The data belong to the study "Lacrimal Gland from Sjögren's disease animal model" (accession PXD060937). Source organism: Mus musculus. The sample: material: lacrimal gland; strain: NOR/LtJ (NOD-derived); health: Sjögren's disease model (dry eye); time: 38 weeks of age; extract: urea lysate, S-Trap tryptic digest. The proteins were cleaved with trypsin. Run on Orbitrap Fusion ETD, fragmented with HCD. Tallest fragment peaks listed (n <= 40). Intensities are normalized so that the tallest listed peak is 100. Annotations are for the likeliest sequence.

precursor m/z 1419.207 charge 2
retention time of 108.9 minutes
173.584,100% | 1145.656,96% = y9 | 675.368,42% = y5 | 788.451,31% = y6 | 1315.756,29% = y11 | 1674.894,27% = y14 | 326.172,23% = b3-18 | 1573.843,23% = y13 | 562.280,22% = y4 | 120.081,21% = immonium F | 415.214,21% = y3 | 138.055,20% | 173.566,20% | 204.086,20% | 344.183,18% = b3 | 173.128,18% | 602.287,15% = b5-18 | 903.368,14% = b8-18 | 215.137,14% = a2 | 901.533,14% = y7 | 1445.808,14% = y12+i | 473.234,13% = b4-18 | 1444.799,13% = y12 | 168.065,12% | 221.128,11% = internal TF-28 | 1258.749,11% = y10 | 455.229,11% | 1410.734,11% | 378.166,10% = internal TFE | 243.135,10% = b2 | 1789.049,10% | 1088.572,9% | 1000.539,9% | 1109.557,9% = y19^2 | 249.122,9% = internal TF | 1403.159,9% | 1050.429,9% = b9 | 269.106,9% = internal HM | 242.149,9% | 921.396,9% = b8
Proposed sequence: EITFEN(deam)GEELTEEGLPFLILFHMK, very likely
Mods: deamidation on N6 | Formula: C131H197N27O41S | Calculated mass: 2836.3881 Da | Protein match: Endoplasmic reticulum resident protein 44 (Erp44, Q9D1Q6) | Residues: 247-270 | Species: Mus musculus | Residues the ladder does not order: E1-I2, F4-E5, N6-E8, P16-F17, H22-K24